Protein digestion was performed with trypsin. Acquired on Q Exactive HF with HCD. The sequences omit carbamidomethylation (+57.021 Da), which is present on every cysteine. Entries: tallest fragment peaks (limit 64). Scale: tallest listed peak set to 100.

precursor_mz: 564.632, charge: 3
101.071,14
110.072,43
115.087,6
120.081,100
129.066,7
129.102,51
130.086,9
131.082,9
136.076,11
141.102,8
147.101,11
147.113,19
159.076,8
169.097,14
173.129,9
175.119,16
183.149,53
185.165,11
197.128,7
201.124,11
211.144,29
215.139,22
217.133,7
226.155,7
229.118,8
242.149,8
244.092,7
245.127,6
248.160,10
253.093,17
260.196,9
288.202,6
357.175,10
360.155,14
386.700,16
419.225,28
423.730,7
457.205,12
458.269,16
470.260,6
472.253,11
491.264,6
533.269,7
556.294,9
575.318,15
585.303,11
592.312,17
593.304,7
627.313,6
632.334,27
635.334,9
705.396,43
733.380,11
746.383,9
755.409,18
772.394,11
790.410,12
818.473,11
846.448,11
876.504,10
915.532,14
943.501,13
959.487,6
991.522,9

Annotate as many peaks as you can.
147.113 [y1 +K], 248.160 [y2 +T], 419.225 [y4 +GN], 575.318 [y6 +GV], 632.334 [y7 +G], 733.380 [y8 +T], 790.410 [y9 +G], 226.155 [b2 +KP], 585.303 [b5 +PFD], 755.409 [b7 +LG], 129.102 [y1-H2O], 130.086 [y1-NH3], 772.394 [y9-H2O], 386.700 [y9-H2O++], 360.155 [internal-PFD], 457.205 [internal-PPFD], 627.313 [internal-PPFDLG], 120.081 [F immonium]

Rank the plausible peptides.
1. KPPFDLGFGTGGVGNTK: 99%

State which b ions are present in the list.
b2, b5 and b7.